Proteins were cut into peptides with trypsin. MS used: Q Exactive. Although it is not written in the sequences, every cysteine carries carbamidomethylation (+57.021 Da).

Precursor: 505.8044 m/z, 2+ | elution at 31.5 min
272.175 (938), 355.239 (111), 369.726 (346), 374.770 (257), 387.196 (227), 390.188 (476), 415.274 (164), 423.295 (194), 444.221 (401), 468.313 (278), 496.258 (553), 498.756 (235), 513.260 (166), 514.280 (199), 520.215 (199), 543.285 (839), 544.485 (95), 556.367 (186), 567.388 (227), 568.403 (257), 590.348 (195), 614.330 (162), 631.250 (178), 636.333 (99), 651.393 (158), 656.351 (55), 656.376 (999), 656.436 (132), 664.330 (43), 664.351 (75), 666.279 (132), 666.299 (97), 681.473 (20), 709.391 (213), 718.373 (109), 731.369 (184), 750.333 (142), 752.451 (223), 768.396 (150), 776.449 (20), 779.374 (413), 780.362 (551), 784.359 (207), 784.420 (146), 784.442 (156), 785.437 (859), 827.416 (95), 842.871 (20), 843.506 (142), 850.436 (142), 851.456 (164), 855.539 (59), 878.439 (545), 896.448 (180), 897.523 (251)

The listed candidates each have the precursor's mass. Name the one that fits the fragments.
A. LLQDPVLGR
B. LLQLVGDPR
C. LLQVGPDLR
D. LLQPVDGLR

Result: B, LLQLVGDPR. Per candidate, the matched b and y ions number 4 for A, 10 for B, 4 for C and 4 for D.

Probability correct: 99%
Annotation: 272.175 is y2+, 355.239 is b3+, 387.196 is y3+, 444.221 is y4+, 468.313 is b4+, 543.285 is y5+, 567.388 is b5+, 656.376 is y6+, 784.442 is y7+, 897.523 is y8+